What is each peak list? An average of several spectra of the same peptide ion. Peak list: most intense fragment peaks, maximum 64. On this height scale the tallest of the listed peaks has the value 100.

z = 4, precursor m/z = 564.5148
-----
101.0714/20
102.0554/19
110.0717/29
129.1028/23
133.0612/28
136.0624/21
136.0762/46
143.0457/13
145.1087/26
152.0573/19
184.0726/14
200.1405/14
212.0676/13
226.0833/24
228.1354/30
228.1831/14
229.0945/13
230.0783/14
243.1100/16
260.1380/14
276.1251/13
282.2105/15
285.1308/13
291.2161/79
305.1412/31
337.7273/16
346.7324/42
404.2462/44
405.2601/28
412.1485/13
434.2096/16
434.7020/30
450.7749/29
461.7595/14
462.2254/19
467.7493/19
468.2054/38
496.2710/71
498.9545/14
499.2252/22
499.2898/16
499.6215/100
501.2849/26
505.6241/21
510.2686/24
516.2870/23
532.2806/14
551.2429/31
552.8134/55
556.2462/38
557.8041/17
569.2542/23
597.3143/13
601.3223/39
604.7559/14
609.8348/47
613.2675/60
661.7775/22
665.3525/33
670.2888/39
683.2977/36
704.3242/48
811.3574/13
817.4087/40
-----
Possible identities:
1. (+144.10)-C(+57.02)YTNQQNLS(+79.97)DDEK(+144.10)K(+144.10) (99%)
Molecular formula: C82[13C]9H148N24[15N]3O35PS
Calculated mass: 2254.0302 Da
Cleavages seen: 10 of 13
Order taken from the database: Q6-S9
Identified fragments: [(291.2161, "y_1"), (282.2105, "y_2++"), (346.7324, "y_3++"), (404.2462, "y_4++"), (461.7595, "y_5++"), (305.1412, "b_1"), (468.2054, "b_2"), (569.2542, "b_3"), (683.2977, "b_4"), (811.3574, "b_5"), (337.7273, "y_3-H2O++"), (496.2710, "y_6-H3PO4++"), (552.8134, "y_7-H3PO4++"), (609.8348, "y_8-H3PO4++"), (551.2429, "b_3-H2O"), (101.0714, "Q immonium"), (102.0554, "E immonium"), (136.0762, "Y immonium"), (145.1087, "tag ion")]

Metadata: Organism: Plasmodium falciparum. Spectra were acquired by HCD fragmentation.